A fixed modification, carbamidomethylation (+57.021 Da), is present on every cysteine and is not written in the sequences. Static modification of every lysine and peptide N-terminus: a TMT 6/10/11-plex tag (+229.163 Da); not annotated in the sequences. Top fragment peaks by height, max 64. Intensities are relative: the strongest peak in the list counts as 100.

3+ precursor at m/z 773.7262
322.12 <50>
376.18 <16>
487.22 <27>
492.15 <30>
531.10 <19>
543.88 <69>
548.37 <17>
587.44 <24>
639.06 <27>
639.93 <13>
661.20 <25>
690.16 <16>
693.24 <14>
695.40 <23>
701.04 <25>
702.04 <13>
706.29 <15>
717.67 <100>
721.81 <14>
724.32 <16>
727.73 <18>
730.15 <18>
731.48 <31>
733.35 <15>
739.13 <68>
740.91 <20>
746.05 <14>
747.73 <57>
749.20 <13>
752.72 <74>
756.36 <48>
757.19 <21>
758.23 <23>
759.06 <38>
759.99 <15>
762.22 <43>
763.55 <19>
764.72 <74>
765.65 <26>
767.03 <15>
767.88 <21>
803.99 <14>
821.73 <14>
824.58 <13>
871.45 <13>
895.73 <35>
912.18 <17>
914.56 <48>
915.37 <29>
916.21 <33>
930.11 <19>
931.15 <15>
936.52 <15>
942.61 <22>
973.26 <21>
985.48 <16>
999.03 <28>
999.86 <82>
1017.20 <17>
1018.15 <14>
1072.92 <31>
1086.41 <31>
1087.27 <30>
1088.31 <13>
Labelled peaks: 322.12 y2 | 492.15 y4 | 639.06 y5 | 767.03 y6 | 930.11 y7 | 1017.20 y8 | 759.06 y13^2 | 690.16 b4 | 916.21 b6 | 973.26 b7 | 1086.41 b8 | 587.44 b9^2 | 695.40 b11^2 | 914.56 b14^2 | 999.86 b16^2 | 1072.92 b17^2 | 749.20 y6-H2O | 912.18 y7-H2O | 639.93 y5 isotope
ID: QACTLLGISESYQM(+15.99)GIFR - 99%
PTMs: oxidation on M14
Intensity explained: 30%
From protein: Unconventional myosin-Va (Myo5a, Q99104)
Protein positions: 310-327
Organism: Mus musculus
Precursor neutral mass: 2318.157 Da

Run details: Sample species: Mus musculus. Peptides were generated by digestion with trypsin. Fragmentation: CID. Fragment masses are of low resolution, good to about 0.5 m/z.